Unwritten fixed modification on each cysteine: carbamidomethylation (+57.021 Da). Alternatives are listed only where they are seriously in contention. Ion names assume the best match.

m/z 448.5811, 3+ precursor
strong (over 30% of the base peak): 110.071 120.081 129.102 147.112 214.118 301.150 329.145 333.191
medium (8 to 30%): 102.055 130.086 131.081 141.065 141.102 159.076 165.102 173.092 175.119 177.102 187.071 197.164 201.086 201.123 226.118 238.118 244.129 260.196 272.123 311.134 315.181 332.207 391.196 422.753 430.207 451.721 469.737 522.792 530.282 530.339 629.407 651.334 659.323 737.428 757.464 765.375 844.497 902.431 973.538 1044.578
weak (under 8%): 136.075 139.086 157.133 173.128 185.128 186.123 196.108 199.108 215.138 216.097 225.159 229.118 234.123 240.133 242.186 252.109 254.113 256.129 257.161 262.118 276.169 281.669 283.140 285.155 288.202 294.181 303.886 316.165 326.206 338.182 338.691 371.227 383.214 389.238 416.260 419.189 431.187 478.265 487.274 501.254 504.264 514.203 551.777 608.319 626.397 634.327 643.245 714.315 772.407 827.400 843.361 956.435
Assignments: 147.11: y1 +K, 260.20: y2 +L, 389.24: y3 +E, 504.26: y4 +D, 651.33: y5 +F, 765.38: y6 +N, 902.43: y7 +H, 451.72: y7++, 501.25: y8++ +V, 551.78: y9++ +T, 608.32: y10++ +L, 242.19: b2 +KL, 129.10: y1-H2O, 130.09: y1-NH3, 371.23: y3-H2O, 225.16: b2-NH3, 326.21: b3-NH3, 281.67: b5-NH3++, 338.69: b6-NH3++, 469.74: b8-NH3++, 338.18: TVH internal, 514.20: HNFD internal, 102.06: imm E, 110.07: imm H, 120.08: imm F
What it could be: {"KLTVHNFDELK": "high, 99%"}
Matched intensity: 33%
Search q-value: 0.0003
Protein match: Collagen alpha-6(VI) chain (COL6A6, A6NMZ7)
Observed mass: 1342.721 Da
Order not shown by the fragments: none
Further peaks fit a co-eluting peptide: ADIAESQVNKLR/3 at m/z 448.58, with 175.12: y1, 187.07: b2, 288.20: y2, 530.34: y4, 629.41: y5, 757.46: y6, 844.50: y7, 973.54: y8, 1044.58: y9

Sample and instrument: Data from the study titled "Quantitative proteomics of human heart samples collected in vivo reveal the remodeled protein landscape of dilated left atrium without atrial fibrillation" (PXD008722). Species: Homo sapiens. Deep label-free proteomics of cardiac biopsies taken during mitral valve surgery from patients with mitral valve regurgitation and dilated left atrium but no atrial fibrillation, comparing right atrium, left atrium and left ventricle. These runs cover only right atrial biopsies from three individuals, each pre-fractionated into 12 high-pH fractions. Digested with trypsin. The mass spectrometer used was Q Exactive, with HCD as the fragmentation method.